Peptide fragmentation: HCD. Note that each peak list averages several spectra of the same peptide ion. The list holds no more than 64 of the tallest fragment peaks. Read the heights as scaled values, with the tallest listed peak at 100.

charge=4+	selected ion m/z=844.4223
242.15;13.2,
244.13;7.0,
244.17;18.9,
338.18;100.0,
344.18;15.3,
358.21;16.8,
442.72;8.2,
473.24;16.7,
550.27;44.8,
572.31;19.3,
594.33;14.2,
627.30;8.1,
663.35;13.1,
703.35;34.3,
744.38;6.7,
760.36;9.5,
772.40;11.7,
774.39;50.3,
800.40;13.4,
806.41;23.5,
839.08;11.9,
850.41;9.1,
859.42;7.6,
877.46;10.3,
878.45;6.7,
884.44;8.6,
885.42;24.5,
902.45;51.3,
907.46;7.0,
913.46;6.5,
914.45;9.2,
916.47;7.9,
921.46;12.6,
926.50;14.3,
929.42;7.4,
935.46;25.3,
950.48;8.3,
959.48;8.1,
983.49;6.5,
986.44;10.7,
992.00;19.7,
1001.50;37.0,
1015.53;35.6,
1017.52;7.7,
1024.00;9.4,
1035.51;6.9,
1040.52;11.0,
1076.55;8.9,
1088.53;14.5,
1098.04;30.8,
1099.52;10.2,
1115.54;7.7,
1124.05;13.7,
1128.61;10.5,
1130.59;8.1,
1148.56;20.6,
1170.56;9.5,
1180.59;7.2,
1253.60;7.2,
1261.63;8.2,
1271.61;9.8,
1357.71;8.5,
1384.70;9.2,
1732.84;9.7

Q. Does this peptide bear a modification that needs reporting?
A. Yes, this peptide has cyclisation to pyroglutamate on Q1.

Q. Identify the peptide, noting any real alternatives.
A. Q(pyro)KEDLYKELNLADSSLSEEALIQAMVDNPK (confident, 99%)

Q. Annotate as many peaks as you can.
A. y2 +PK (244.17); y3 +N (358.21); y4 +D (473.24); y5 +V (572.31); y6 +M (703.35); y7 +A (774.39); y8 +Q (902.45); y9 +I (1015.53); y10 +L (1128.61); y17++ (916.47); b6 (760.36); b9 +KEL (1130.59); b11 +NL (1357.71); b13++ +AD (772.40); b15++ +SS (859.42); b17++ +LS (959.48); b18++ +E (1024.00); b19++ +E (1088.53); b20++ +A (1124.05); b21++ +L (1180.59); y8-H2O (884.44); y8-NH3 (885.42); y8-H2O++ (442.72); b15-H2O++ (850.41); b16-NH3++ (907.46); b17-H2O++ (950.48); b20-NH3++ (1115.54); int. IQ (242.15)

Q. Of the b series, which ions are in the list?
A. b6, b9, b11, b13, b15, b17, b18, b19, b20 and b21.

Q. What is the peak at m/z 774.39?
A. The ion y7 gives the peak at m/z 774.39; it corresponds to the last 7 residues (AMVDNPK), charge 1+.

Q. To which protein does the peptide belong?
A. Uncharacterized protein YfgD (yfgD, P76569), residues 63 to 92.